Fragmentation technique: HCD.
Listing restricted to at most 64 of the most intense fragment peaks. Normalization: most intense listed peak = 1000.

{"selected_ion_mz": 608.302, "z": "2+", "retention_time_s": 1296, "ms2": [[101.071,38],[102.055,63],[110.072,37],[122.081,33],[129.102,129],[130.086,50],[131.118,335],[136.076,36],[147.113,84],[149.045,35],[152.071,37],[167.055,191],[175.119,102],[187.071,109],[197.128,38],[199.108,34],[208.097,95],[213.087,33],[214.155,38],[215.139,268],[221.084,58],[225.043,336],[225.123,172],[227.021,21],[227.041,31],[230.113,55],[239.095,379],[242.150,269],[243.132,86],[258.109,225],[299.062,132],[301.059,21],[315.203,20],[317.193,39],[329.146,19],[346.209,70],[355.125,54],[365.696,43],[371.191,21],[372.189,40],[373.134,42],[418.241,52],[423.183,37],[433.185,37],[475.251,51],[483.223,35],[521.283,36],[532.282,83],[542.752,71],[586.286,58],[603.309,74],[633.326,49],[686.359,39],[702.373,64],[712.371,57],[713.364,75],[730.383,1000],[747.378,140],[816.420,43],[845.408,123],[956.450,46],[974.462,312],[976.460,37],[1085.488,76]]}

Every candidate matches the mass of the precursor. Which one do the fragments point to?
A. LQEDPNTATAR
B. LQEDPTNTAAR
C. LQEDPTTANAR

Answer: B
In terms of matched b and y ions, the counts are 9 for A, 11 for B and 9 for C.

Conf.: 99%
Peak assignments: immonium Q (101.071), immonium E (102.055), y1 (175.119), PT internal (199.108), DP internal (213.087), a2 (214.155), b2-NH3 (225.123), QE-CO internal (230.113), b2 (242.150), QE internal (258.109), y3 (317.193), QED-H2O internal (355.125), y7^2 (365.696), b3 (371.191), QED internal (373.134), y4 (418.241), y5 (532.282), y10-H2O^2 (542.752), y6 (633.326), y7-H2O (712.371), y7-NH3 (713.364), y7 (730.383), y8 (845.408), y9-H2O (956.450), y9 (974.462), y10-NH3 (1085.488)